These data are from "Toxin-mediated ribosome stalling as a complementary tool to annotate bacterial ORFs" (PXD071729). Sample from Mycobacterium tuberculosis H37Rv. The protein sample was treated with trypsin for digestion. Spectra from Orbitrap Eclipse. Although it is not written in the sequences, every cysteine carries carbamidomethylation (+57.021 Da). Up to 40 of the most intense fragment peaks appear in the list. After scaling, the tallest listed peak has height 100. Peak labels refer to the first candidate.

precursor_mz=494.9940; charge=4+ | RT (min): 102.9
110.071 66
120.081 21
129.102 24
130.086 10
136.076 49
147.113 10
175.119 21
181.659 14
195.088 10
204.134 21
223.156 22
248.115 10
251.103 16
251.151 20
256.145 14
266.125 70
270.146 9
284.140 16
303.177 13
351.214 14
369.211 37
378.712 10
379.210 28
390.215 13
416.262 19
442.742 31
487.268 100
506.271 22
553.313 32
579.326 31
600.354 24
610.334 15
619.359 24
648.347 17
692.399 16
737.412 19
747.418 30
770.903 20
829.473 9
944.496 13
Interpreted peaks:
H immonium 110.071
F immonium 120.081
Y immonium 136.076
y1 175.119
y3 303.177
y4 416.262
y5 579.326
y10++ 610.334
y13++ 770.903
y7 829.473
y8 944.496
Sequence: TGDYGTYFKDHLYIAGR
Assignment confidence: confident
Molecular formula: C91H129N23O27 | Calculated mass: 1975.9428 Da | Precursor mass error: +2.1 ppm | Matched intensity: 29% | Cleavages seen: 8 of 16 | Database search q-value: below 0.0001 | Protein's organism: Mycobacterium tuberculosis | Residues whose order the peaks leave open: T1-Y4, G5-Y7, F8-K9, H11-L12, A15-G16
Probable second peptide in the scan: AGHIPTAVHIPWGK (3+), giving y1 147.113, y2 204.134, b3 266.125, b4 379.210, y3 390.215, y4 487.268, y5 600.354, b7 648.347, y6 737.412, b8 747.418